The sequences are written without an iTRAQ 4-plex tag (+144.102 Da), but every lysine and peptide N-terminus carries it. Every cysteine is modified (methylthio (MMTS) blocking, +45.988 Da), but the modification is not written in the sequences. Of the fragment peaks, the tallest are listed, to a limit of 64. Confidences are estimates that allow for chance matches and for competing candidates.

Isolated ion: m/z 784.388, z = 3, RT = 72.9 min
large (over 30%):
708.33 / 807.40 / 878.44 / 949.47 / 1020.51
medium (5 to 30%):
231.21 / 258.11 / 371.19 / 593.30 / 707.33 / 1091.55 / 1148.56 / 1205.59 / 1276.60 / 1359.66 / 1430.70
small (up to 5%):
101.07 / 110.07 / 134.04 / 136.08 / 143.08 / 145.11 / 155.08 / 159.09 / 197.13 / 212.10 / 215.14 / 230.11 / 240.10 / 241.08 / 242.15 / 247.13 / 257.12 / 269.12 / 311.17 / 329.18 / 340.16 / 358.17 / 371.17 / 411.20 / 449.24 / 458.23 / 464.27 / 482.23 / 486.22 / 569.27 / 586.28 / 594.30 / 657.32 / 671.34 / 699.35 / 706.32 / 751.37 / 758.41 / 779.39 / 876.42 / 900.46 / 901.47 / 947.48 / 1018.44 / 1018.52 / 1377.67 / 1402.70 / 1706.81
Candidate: FTAEDVAAAAGGATAAGASLQEID
ID confidence: confident
Other contenders: nothing close
Chemical formula: C97[13C]3H159N26[15N]O38
Share of listed intensity explained: 81%
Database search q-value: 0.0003
Protein match: KOW domain-containing protein (TRITD_3Bv1G058690, A0A9R1QC79)
Protein's organism: Triticum turgidum
Precursor neutral mass: 2350.142 Da
Order not shown by the fragments: F1-A3, A13-T14, A15-E22
Annotation: 878.44: b7; 949.47: b8; 807.40: b6; 1020.51: b9; 708.33: b5; 1091.55: b10; 1148.56: b11; 1205.59: b12; 1430.70: b15-H2O; 258.11: internal QE; 1359.66: b14-H2O; 593.30: b4; 371.19: internal LQE; 1377.67: b14; 247.13: y2; 257.12: internal AAGG; 458.23: internal SLQE; 101.07: imm(Q); 464.27: b3; 242.15: internal LQ; 145.11: intact tag; 311.17: internal SLQ-H2O; 329.18: internal SLQ; 143.08: internal AA; 134.04: y1; 486.22: y4-H2O; 212.10: internal GAT-H2O; 240.10: internal QE-H2O; 230.11: internal GAT

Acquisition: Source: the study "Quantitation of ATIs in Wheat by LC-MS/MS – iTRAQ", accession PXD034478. Organisms in this study: Triticum aestivum and Triticum turgidum subsp. durum. Flour extracted with 50% 1-propanol/Tris/DTT (total extractable protein), acetone precipitation, trypsin digestion, iTRAQ 4-plex labelling, high-pH RP fractionation into 12 fractions, nanoLC on PepMap C18 with Q Exactive HF DDA. Experimental condition: material: wholemeal flour (grain); extract: total extractable protein (50% 1-propanol, Tris-HCl, DTT), tryptic peptides; itraq mix: control cultivar (114, 116) and ATI-silenced line (115, 117). The sample was digested using trypsin. Data acquired on Q Exactive HF.